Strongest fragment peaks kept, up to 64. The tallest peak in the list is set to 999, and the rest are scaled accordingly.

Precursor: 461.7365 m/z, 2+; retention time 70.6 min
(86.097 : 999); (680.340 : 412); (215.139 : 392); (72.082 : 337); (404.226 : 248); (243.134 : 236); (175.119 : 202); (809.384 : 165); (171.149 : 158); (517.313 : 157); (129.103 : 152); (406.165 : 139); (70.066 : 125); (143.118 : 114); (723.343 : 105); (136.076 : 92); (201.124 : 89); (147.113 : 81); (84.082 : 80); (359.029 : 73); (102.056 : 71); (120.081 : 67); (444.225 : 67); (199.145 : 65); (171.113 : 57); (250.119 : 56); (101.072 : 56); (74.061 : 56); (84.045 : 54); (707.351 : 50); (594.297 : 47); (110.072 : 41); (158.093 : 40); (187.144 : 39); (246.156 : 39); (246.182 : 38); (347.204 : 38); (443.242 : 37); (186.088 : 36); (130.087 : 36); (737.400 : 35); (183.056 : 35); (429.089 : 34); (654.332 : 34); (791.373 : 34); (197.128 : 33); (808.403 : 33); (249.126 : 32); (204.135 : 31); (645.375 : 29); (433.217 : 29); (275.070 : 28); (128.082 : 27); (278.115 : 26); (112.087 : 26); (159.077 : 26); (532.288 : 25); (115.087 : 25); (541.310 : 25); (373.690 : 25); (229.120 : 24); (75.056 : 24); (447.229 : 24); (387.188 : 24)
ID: LEM[Dioxidation]LGTAR (0.90)
PTMs: dioxidation on M3
Precursor mass error: -0.6 ppm
Explained intensity: 58%
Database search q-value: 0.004
Annotation: 175.119 (y1), 246.156 (y2), 347.204 (y3), 404.226 (y4), 517.313 (y5), 680.340 (y6), 809.384 (y7), 243.134 (b2), 406.165 (b3), 158.093 (y1-NH3), 791.373 (y7-H2O), 215.139 (a2), 143.118 (internal-LG-CO), 159.077 (internal-GT), 171.113 (internal-LG), 74.061 (immonium T), 84.045 (immonium E-H2O), 86.097 (immonium L/I), 102.056 (immonium E), 112.087 (immonium R-NH3)

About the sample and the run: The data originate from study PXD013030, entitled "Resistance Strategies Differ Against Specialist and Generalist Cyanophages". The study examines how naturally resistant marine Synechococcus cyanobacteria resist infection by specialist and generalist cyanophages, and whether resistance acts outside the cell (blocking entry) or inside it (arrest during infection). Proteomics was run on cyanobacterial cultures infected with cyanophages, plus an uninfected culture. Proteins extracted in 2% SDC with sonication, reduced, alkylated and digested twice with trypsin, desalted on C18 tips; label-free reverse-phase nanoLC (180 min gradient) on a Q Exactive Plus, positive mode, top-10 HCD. The sample: organism: Synechococcus; treatment: cyanophage infection. Digestion was done with trypsin. Which fragmentation method? HCD.